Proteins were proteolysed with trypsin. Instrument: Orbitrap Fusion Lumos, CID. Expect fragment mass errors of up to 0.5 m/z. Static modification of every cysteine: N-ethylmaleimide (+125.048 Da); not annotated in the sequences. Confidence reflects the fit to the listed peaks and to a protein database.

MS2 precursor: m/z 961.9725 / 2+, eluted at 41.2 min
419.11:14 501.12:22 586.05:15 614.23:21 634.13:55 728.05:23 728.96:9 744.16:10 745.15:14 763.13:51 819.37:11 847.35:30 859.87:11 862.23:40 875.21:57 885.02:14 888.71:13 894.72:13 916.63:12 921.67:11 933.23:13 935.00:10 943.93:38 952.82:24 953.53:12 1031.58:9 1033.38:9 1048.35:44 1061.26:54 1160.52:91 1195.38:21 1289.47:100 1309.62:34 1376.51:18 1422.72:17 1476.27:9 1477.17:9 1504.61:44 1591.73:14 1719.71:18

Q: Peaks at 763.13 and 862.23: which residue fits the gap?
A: The gap amounts to 99.10; the matching residue is valine (V) at residue mass 99.07.

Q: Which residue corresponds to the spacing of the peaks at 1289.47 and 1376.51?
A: Here the gap is 87.04, a match for serine (S) with its residue mass of 87.03.

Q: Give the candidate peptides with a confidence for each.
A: SRQEINFWVESQSQGK 99%

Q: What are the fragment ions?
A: y4 (419.11), b4 (501.12), b5 (614.23), y6 (634.13), y7-H2O (745.15), y7 (763.13), a7 (847.35), y8 (862.23), b7 (875.21), b15 2+ (888.71), parent-H2O 2+ (952.82), a8 (1033.38), y9 (1048.35), b8 (1061.26), b9 (1160.52), y10 (1195.38), b10 (1289.47), y11 (1309.62), b11 (1376.51), y12 (1422.72), b12 (1504.61), b13 (1591.73), b14 (1719.71)